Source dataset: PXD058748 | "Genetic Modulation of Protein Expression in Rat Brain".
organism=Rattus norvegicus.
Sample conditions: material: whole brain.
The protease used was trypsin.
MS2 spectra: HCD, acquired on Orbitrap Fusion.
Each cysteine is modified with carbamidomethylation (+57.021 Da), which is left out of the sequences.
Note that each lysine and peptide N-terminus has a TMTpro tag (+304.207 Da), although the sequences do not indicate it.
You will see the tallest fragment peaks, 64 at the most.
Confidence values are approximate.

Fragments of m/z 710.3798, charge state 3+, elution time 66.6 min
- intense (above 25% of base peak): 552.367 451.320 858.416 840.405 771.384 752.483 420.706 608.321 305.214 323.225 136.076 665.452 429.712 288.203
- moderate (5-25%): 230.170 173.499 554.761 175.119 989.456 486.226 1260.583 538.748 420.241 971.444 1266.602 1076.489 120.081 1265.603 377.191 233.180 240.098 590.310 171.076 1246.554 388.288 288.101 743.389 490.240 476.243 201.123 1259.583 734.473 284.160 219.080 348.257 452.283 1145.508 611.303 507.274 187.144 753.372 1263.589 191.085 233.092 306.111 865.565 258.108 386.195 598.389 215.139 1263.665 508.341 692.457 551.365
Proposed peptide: DSTYSMSSTLSLTK - confident, 99%
Mods: only the fixed ones | Chemical formula: C79[13C]14H155N17[15N]4O32S | Monoisotopic mass: 2128.1219 Da | Mass error: -2.0 ppm | Intensity explained: 60% | Bond coverage: 12 of 13 | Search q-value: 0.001 | Order taken from the database: S8-T9
Assignments:
- 552.37: y2
- 451.32: y1
- 858.42: b5
- 840.41: b5-H2O
- 771.38: b4
- 752.48: y4
- 608.32: b3
- 305.21: tag ion
- 136.08: imm Y
- 665.45: y3
- 989.46: b6
- 420.24: b1
- 971.44: b6-H2O
- 1076.49: b7
- 590.31: b3-H2O
- 1246.55: b9-H2O
- 288.10: internal-SMS-H2O
- 743.39: a4
- 201.12: internal-LS
- 734.47: y4-H2O
- 219.08: internal-SM
- 1145.51: b8-H2O
- 507.27: b2
- 187.14: internal-TL-CO
- 753.37: b4-H2O
- 191.09: internal-SM-CO
- 306.11: internal-SMS
- 865.57: y5
- 215.14: internal-TL